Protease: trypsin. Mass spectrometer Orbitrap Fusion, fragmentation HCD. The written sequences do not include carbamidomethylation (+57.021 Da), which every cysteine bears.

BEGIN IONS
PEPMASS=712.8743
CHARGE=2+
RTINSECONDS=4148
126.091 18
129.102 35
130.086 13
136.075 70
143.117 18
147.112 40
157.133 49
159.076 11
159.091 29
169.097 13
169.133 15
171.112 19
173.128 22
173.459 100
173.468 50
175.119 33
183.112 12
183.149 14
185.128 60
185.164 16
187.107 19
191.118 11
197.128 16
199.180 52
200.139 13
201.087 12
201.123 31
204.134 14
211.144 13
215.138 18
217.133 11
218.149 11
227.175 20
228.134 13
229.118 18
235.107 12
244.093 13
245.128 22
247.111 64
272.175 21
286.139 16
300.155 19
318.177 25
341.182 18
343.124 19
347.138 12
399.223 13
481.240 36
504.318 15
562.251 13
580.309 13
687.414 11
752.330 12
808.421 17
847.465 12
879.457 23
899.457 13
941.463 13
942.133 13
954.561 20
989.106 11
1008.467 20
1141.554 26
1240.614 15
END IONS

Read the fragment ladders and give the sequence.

Given a precursor m/z of 712.8743 and a charge of 2+, the neutral mass equals 1423.734 Da.

y series from the C-terminal end, starting value H2O + H+ (19.018):
y1 147.112: +128.094 = K
y2 204.134: +57.022 = G
y3 318.177: +114.043 = N
y4 481.240: +163.063 = Y
y5 580.309: +99.069 = V
y7 808.421: +228.112 = a gap that may be D + L/I, or E + V, or M + P (this step gives no order)
y8 879.457: +71.036 = A
y10 1141.554: +262.097 = a gap that may be D + F, or M + M (this step gives no order)
y11 1240.614: +99.060 = V
Intact peptide (MH+) less the final y ion: 184.13 = a gap that may be A + L/I (this step gives no order)

Start at 1.007 (a proton) and follow the b series from the N-terminus:
b2 185.128: +184.121 = a gap that may be A + L/I (this step gives no order)
b4 399.223: +214.095 = a gap that may be D + V (this step gives no order)

The complement of y 1141.554 lies 115.03 from b 399.223: D
The complement of y 879.457 lies 147.07 from b 399.223: F

What the steps support is <184.121>VDFA<228.112>VYNGK; they leave the rest open.

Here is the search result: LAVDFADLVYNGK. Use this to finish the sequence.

184.121: LA, 184.121 by calculation
228.112: DL, 228.111 by calculation
Its calculated mass is 1423.735 Da, and the precursor gives 1423.734.

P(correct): 0.99
Labelled peaks: {"y1-H2O": 129.10, "y1-NH3": 130.09, "imm. Y": 136.08, "y1": 147.11, "a2": 157.13, "b2": 185.13, "y2-NH3": 187.11, "y2": 204.13, "int AVD": 286.14, "int ADL": 300.16, "y3": 318.18, "b4": 399.22, "y4": 481.24, "y5": 580.31, "y7": 808.42, "y8": 879.46, "y10": 1141.55, "y11": 1240.61}